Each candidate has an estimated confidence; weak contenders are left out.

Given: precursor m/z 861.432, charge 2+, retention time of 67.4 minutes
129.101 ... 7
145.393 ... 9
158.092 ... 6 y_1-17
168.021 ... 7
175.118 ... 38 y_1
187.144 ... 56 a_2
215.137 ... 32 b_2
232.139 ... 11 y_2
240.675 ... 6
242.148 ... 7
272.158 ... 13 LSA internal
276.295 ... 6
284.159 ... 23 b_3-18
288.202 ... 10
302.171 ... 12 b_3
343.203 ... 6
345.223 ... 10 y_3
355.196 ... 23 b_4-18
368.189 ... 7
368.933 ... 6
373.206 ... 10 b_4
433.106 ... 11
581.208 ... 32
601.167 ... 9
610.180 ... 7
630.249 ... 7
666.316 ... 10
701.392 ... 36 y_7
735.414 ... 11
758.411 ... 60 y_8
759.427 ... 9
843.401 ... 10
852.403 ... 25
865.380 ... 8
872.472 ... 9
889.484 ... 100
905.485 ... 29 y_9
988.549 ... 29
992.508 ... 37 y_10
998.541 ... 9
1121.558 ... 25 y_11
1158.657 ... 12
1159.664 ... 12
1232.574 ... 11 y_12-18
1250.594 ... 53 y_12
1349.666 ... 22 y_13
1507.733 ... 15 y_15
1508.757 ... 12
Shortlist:
1. TLSAVEESFGPTGTLGR | 99%
Modified residues: none
Elemental formula: C74H120N20O27
Calculated monoisotopic mass: 1720.8632 Da
Intensity explained: 57%
Cleavages seen: 12 of 16
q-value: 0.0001
From protein: Type I restriction enzyme endonuclease subunit (NITMOv2_1464, A0A0K2GA96)
Observed mass: 1720.849 Da
Residues the ladder does not order: T1-L2, P11-T14

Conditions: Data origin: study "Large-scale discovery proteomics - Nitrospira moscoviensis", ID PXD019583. This one is from Nitrospira moscoviensis. Sample conditions: run type: fraction series; strain: M-1; genome: NZ_CP011801.1; material: cells; medium: NOB mineral salts medium with nitrite; setting: membrane bioreactor, steady state; extract: soluble protein fraction, high pH reversed-phase fractionated; fraction: high pH fraction 4. Enzyme: trypsin. Mass spectrometer: Q Exactive.